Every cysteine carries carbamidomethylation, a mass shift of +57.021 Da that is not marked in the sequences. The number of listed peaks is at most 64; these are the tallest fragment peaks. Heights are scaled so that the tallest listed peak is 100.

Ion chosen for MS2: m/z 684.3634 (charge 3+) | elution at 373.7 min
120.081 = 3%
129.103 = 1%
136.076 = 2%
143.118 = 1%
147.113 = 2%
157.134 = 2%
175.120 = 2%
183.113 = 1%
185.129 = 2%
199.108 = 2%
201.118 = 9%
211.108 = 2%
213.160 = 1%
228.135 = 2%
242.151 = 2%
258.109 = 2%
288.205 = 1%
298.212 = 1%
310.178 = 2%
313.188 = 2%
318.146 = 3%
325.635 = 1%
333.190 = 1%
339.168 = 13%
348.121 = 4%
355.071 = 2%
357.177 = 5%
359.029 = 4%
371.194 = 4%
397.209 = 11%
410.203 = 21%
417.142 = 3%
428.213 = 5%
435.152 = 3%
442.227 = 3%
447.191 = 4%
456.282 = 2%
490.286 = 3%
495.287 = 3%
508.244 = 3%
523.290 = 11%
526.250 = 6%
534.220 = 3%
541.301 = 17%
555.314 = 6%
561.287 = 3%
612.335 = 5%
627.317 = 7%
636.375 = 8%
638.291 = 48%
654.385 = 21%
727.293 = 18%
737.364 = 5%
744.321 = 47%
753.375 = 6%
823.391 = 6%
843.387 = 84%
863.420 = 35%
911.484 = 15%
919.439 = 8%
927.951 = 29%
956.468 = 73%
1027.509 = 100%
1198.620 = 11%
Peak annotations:
147.113  y1
310.178  y2
397.209  y3
199.108  y3(2+)
526.250  y4
744.321  y5
843.387  y6
956.468  y7
1027.509  y8
357.177  b3
428.213  b4
541.301  b5
654.385  b6
911.484  b9
129.103  y1-H2O
508.244  y4-H2O
727.293  y5-NH3
211.108  b2-H2O
339.168  b3-H2O
410.203  b4-H2O
523.290  b5-H2O
636.375  b6-H2O
157.134  AL-CO internal
185.129  AL internal
213.160  LV internal
228.135  VQ internal
242.151  GIA internal
258.109  AEG internal
298.212  ALI internal
313.188  QAL internal
318.146  VW[Dioxidation] internal
348.121  W[Dioxidation]E internal
371.194  IAEG internal
417.142  W[Dioxidation]ES-H2O internal
435.152  W[Dioxidation]ES internal
447.191  VW[Dioxidation]E internal
534.220  VW[Dioxidation]ES internal
136.076  imm. Y
Ranked matches: {"EVQALIAEGIALVW[Dioxidation]ESYK": "90%"}
PTMs: dioxidation on W14
Chemical formula: C94H147N21O30
Monoisotopic mass: 2050.0623 Da
Precursor mass error: +3.0 ppm
Share of listed intensity explained: 71%
Bond coverage: 13 of 17
Neutral mass: 2050.068 Da
Stretches of unproven order: E1-Q3, A7-G9

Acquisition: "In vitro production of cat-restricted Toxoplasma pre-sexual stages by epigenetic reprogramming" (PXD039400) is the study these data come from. The study's record names Homo sapiens and Toxoplasma gondii RH. The sample: strain: RH AP2XII-1 mAID / AP2XI-2 mAID; material: infected human foreskin fibroblast cells; genotype: AP2XII-1 and AP2XI-2 conditional double knockdown (auxin-inducible degron); treatment: indole-3-acetic acid (AP2 depletion); time: 48 h; medium: DMEM with 10% fetal bovine serum. Enzymatic digestion was performed using trypsin. The instrument was Q Exactive HF.